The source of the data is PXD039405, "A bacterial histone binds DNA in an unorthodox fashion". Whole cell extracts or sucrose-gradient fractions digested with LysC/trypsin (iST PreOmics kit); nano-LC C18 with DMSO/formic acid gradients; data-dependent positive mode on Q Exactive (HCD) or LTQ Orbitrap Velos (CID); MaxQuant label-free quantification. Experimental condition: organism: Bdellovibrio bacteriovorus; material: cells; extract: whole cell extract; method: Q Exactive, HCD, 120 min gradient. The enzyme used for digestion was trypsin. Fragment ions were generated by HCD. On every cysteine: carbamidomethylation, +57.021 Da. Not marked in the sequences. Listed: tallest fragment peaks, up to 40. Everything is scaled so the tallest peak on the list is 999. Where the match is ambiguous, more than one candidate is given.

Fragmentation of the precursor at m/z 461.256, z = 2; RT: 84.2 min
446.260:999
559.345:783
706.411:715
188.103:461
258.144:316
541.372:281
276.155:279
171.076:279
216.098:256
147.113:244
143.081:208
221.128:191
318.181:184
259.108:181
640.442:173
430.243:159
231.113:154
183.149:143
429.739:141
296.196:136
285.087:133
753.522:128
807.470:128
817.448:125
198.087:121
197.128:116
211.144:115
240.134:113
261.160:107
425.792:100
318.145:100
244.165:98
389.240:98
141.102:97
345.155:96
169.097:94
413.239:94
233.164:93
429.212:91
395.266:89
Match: NTFLGLEK
Confidence: 0.99
Calculated mass: 920.4967 Da; Explained intensity: 58%; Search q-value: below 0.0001; From protein: Alanine--tRNA ligase (alaS, P61698); Protein's organism: Bdellovibrio bacteriovorus; Observed mass: 920.497 Da
Peak identities: 147.113 -> y1, 276.155 -> y2, 389.240 -> y3, 446.260 -> y4, 559.345 -> y5, 706.411 -> y6, 216.098 -> b2, 258.144 -> y2-H2O, 198.087 -> b2-H2O, 345.155 -> b3-H2O, 188.103 -> a2, 233.164 -> int FL-CO, 261.160 -> int FL, 318.181 -> int FLG, 413.239 -> int LGLE